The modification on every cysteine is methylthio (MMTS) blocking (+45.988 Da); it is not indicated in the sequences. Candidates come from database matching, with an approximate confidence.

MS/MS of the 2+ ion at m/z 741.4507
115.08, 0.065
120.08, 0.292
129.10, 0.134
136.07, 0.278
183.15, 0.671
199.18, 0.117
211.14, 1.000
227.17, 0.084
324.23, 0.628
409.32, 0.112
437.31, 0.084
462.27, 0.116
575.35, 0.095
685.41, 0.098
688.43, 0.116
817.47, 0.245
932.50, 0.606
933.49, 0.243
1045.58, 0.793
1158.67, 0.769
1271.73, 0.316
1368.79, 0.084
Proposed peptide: IPIIIDELISSLR [99%]
PTMs: none
Calculated monoisotopic mass: 1480.8865 Da
Precursor error: +0.2 ppm
Intensity explained: 84%
Bonds covered: 9 of 12
Observed mass: 1480.887 Da
Fragment ions: [(183.15, "a2"), (199.18, "int II-CO"), (211.14, "b2"), (227.17, "int II"), (324.23, "b3"), (409.32, "a4"), (437.31, "b4"), (462.27, "y4"), (575.35, "y5"), (688.43, "y6"), (817.47, "y7"), (932.50, "y8"), (1045.58, "y9"), (1158.67, "y10"), (1271.73, "y11"), (1368.79, "y12")]

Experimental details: The sample was taken from Saccharomyces cerevisiae. Conditions of this sample: material: whole cell lysate, affinity pulldown eluate; medium: YPD; time: mid-exponential phase. The proteins had been digested by trypsin. The peptides were measured on Q Exactive.